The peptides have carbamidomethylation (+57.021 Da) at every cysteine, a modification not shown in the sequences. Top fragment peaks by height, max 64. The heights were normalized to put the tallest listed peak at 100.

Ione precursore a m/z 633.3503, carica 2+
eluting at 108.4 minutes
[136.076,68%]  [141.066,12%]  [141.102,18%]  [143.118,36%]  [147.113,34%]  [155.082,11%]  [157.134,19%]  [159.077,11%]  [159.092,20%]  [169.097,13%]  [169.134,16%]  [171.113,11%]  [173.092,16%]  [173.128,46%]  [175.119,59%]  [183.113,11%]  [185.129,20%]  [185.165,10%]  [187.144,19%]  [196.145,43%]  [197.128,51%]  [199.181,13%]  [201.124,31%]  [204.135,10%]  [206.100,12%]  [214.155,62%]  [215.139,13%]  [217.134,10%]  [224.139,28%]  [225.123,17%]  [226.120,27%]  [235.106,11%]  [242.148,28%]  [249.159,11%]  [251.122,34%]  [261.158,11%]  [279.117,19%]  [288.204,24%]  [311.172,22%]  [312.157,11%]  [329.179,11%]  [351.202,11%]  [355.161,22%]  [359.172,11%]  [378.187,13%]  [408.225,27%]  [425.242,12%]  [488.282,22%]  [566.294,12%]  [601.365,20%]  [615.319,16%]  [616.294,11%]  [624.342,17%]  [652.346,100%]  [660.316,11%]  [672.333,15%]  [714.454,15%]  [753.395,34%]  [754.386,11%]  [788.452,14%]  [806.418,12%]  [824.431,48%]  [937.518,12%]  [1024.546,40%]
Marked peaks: 652.346 is y6; 214.155 is a2; 824.431 is y8; 1024.546 is y10; 753.395 is y7; 147.113 is y1; 242.148 is b2; 224.139 is b2-H2O; 408.225 is y4; 311.172 is b3-H2O; 225.123 is b2-NH3; 624.342 is parent-H2O^2+; 806.418 is y8-H2O; 425.242 is b4-NH3; 937.518 is y9; 312.157 is b3-NH3; 329.179 is b3; 359.172 is PFGG internal; 351.202 is y3
Proposed peptides:
* QLSIATPFGGFK (0.99)
Modified residues: none
Calculated mass: 1264.6816 Da
Precursor mass error: +3.5 ppm
Matched intensity: 37%
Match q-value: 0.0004
Neutral mass: 1264.686 Da

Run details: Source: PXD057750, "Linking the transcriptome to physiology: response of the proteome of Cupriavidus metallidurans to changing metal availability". Sample from Cupriavidus metallidurans CH34. Experimental condition: medium: Tris-buffered mineral salt medium with sodium gluconate. Digestion of the proteins employed trypsin. Acquired on Orbitrap Exploris 480 with HCD.